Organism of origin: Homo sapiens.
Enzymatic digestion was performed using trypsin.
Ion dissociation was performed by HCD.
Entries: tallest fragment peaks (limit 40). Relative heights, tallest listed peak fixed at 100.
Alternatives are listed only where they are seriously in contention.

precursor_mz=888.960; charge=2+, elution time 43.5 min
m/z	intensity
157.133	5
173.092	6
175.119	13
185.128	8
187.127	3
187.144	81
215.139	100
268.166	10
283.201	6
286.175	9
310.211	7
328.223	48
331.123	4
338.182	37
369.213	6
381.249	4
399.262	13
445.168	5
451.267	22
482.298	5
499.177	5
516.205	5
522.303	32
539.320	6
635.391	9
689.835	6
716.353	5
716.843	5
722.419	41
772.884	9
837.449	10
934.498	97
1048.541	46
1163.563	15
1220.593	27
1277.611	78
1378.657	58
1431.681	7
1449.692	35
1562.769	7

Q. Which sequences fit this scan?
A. TLLATGGDNPN(+0.98)SLAIYR
Est. probability: 0.99
Could also be: nothing close

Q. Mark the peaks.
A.
157.133	int(LA-CO)
173.092	int(AT)
175.119	y1+
185.128	int(LA)
187.144	a2+
215.139	b2+
268.166	int(LAT-H2O)
286.175	int(LAT)
310.211	b3-H2O+
328.223	b3+
331.123	int(TGGD)
338.182	y2+
381.249	b4-H2O+
399.262	b4+
451.267	y3+
482.298	b5-H2O+
522.303	y4+
539.320	b6-H2O+
635.391	y5+
689.835	y13++
716.353	y14-H2O++
716.843	y14-NH3++
722.419	y6+
772.884	y15-H2O++
837.449	y7+
934.498	y8+
1048.541	y9+
1163.563	y10+
1220.593	y11+
1277.611	y12+
1378.657	y13+
1431.681	y14-H2O+
1449.692	y14+
1562.769	y15+